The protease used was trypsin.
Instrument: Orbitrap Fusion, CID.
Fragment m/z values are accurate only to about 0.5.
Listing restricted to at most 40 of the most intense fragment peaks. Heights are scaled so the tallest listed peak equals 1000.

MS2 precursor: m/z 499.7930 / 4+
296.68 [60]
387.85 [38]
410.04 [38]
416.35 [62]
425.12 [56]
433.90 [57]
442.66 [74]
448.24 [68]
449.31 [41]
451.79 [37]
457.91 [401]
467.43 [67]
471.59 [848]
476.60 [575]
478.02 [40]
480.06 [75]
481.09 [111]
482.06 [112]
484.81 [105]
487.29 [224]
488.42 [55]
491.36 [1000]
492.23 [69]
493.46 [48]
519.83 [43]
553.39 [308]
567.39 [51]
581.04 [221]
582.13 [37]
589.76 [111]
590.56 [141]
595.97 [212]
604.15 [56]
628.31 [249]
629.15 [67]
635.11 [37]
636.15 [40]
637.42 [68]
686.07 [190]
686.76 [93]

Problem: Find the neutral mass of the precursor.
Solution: 1995.143 Da, the result of (m/z minus 1.00728) times 4.

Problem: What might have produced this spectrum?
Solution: NPQTGKPISIEAAKIPGFK [0.98]

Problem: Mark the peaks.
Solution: y13^3 457.91, y16^3 553.39, y18^3 or y12-H2O^2 628.31, y11^2 581.04, y17^3 595.97, y13^2 686.07, y9^2 or b5-NH3 481.09, y12^2 637.42, y4 448.24